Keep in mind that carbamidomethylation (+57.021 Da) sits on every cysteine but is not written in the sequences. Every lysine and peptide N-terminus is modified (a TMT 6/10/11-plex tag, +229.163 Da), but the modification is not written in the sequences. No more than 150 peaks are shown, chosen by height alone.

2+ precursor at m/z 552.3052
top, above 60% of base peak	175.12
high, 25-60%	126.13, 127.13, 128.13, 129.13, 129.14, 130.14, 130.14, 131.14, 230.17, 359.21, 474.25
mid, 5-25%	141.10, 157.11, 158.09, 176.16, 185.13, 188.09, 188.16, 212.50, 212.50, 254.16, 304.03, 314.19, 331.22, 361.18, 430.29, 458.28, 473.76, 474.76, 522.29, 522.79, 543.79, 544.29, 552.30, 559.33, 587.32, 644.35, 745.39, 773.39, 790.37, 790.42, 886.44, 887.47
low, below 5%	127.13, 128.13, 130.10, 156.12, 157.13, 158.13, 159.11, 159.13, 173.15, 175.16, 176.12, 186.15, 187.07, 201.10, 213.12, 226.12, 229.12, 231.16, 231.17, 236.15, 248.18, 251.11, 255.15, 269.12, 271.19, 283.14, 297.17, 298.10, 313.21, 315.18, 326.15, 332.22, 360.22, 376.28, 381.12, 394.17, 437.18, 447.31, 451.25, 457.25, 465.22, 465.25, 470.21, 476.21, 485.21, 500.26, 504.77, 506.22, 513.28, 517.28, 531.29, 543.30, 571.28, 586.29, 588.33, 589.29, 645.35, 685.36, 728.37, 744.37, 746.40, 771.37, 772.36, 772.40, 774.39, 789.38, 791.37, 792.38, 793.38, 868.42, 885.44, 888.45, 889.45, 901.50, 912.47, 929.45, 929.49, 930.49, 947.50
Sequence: EVEGERR
Confidence: secure, 98%
Error: +2.2 ppm | Order not shown by the fragments: none
Fragment ions:
175.12 → y1
129.13 → reporter ion
128.13 → reporter ion
129.14 → reporter ion
130.14 → reporter ion
127.13 → reporter ion
359.21 → b1
230.17 → tag ion
130.14 → reporter ion
131.14 → reporter ion
126.13 → reporter ion
331.22 → y2
587.32 → b3
458.28 → b2
773.39 → b5
158.09 → y1-NH3
644.35 → b4
543.79 → precursor-NH3++
745.39 → y6
552.30 → precursor++
157.11 → y1-H2O
430.29 → a2
544.29 → precursor-NH3++ M+1
559.33 → a3
314.19 → y2-NH3
500.26 → y4-NH3
929.49 → b6
901.50 → a6
746.40 → y6 M+1
187.07 → EG internal
313.21 → y2-H2O
517.28 → y4
176.12 → y1 M+1
588.33 → b3 M+1
229.12 → VE internal
543.30 → precursor-H2O++
128.13 → reporter ion
774.39 → b5 M+1
360.22 → b1 M+1
728.37 → y6-NH3
912.47 → b6-NH3
465.25 → b6++
332.22 → y2 M+1
231.17 → tag ion M+1
930.49 → b6 M+1
645.35 → b4 M+1
127.13 → reporter ion

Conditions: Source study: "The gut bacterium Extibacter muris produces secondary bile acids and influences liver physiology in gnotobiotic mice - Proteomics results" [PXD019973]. The sample was obtained from Mus musculus. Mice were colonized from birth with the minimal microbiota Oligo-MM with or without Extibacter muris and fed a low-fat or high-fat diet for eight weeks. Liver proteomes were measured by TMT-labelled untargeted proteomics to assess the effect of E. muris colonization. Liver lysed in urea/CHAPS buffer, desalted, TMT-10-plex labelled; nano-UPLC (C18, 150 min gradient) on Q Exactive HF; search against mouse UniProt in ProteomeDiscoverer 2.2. Recorded for this sample: material: liver. The peptides come from proteins digested with trypsin. MS used: Q Exactive HF.